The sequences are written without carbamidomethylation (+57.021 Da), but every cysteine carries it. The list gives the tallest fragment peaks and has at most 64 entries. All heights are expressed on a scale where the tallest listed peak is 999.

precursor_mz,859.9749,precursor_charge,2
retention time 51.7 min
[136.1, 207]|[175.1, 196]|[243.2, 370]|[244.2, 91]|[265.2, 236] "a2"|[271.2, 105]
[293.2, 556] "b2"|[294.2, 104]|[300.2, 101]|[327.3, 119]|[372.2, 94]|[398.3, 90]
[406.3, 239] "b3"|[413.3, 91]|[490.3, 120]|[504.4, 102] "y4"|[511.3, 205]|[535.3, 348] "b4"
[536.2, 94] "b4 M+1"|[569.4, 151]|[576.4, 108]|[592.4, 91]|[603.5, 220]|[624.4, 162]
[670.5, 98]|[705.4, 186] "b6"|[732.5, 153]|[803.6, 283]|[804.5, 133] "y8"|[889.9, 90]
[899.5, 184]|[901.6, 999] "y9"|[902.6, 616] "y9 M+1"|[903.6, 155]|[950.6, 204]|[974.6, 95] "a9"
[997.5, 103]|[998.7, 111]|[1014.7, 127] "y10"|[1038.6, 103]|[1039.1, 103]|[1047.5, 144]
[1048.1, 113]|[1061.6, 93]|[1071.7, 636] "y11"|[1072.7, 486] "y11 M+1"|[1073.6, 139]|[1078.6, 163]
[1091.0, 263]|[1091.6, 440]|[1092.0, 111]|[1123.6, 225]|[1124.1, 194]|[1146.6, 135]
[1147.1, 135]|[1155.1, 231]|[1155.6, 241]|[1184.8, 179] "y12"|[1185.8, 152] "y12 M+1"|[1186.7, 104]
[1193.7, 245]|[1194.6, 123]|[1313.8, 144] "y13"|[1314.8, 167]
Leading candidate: YEIEIGIPSAAALIMK - 99%
PTMs: none | Matched intensity: 42% | Backbone bonds with an ion: 8 of 15 | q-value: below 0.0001 | Organism: Nitrosopumilus maritimus | Measured neutral mass: 1717.935 Da | Order not shown by the fragments: Y1-E2, S9-A12, L13-K16

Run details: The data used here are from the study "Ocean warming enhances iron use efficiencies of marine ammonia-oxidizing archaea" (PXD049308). The sample material stems from Nitrosopumilus maritimus SCM1. The proteins underwent trypsin digestion. Instrument | Orbitrap Fusion. Fragment tolerance: 0.5 m/z.